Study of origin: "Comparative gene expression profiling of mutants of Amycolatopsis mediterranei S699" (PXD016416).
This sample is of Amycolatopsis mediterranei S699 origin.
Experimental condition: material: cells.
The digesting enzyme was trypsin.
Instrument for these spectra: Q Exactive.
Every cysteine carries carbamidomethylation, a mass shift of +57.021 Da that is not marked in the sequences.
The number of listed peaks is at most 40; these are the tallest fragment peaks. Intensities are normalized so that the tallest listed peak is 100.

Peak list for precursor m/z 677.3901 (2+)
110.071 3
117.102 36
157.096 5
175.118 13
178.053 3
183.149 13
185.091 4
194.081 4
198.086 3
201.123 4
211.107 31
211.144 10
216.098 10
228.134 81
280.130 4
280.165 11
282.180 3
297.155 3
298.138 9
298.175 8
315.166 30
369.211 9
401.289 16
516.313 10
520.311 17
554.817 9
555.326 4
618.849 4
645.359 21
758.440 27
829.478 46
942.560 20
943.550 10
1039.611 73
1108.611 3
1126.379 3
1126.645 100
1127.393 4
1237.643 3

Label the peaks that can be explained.
y1 +R 175.118
y3 +LL 401.289
y4 +D 516.313
y5 +E 645.359
y6 +L 758.440
y7 +A 829.478
y8 +L 942.560
y9 +P 1039.611
y9²⁺ 520.311
y10 +S 1126.645
b2 +VQ 228.134
b3 +S 315.166
y10-H2O²⁺ 554.817
y11-H2O²⁺ 618.849
b2-NH3 211.107
b3-H2O 297.155
b3-NH3 298.138
internal SP-CO 157.096
internal PL-CO 183.149
internal SP 185.091
internal QS-H2O 198.086
internal PL 211.144
internal QS 216.098
internal SPL-H2O 280.165
internal PLA 282.180
internal SPL 298.175
internal SPLA 369.211

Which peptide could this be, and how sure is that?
{"VQSPLALEDLLR": 0.99}

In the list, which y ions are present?
y1, y3, y4, y5, y6, y7, y8, y9 and y10.

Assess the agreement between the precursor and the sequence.
Since the calculated m/z is 677.3905, the error works out to -0.5 ppm.

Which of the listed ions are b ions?
b2 and b3.